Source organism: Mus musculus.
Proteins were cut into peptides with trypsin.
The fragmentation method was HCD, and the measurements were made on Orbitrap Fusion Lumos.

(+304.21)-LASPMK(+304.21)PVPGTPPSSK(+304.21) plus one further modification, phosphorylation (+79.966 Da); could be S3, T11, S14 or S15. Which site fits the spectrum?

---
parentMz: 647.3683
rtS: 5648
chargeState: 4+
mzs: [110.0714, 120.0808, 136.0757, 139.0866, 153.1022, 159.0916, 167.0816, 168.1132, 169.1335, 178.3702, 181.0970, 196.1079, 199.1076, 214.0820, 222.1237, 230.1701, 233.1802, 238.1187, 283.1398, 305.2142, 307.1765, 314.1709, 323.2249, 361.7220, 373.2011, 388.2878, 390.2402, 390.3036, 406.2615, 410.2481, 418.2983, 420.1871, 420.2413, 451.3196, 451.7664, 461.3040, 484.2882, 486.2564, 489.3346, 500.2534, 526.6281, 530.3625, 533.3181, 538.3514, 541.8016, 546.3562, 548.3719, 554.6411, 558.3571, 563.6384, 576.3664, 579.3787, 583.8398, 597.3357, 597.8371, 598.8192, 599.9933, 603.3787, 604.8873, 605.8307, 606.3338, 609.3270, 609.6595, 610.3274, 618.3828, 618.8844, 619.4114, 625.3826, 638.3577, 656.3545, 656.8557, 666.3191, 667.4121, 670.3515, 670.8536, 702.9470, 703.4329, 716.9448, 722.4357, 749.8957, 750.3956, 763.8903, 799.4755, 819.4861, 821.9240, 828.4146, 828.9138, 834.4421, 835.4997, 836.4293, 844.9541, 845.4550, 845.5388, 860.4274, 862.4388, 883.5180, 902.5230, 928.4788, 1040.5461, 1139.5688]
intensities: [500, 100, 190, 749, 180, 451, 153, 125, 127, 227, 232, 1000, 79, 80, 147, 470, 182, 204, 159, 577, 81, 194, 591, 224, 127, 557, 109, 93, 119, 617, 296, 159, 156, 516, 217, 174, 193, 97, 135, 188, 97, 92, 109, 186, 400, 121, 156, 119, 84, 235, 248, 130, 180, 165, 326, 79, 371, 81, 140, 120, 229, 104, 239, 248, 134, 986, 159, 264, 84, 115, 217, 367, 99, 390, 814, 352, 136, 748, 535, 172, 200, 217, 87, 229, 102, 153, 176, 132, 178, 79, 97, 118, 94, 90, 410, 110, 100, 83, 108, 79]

Compatible with y5++ at 410.2481, y3 at 625.3826 and y4 at 722.4357: T11. Not compatible: S14. The modification must be on T11, not on S15, to fit y5++ at 410.2481, y3 at 625.3826 and y4 at 722.4357. Putting the modification on T11 matches b3 at 576.3664, b6++ at 618.8844 and b8++ at 716.9448; putting it on S3 does not. The location is T11: (+304.21)-LASPMK(+304.21)PVPGT(+79.97)PPSSK(+304.21).

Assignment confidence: confident, 99%
Interpreted peaks:
* 451.3196 = y1
* 538.3514 = y2
* 625.3826 = y3
* 722.4357 = y4
* 361.7220 = y4++
* 819.4861 = y5
* 410.2481 = y5++
* 418.2983 = b1
* 489.3346 = b2
* 576.3664 = b3
* 618.8844 = b6++
* 667.4121 = b7++
* 716.9448 = b8++
* 902.5230 = y6-H3PO4
* 451.7664 = y6-H3PO4++
* 558.3571 = b3-H2O
* 835.4997 = b11-H3PO4++
* 390.3036 = a1
* 548.3719 = a3
* 305.2142 = whole tag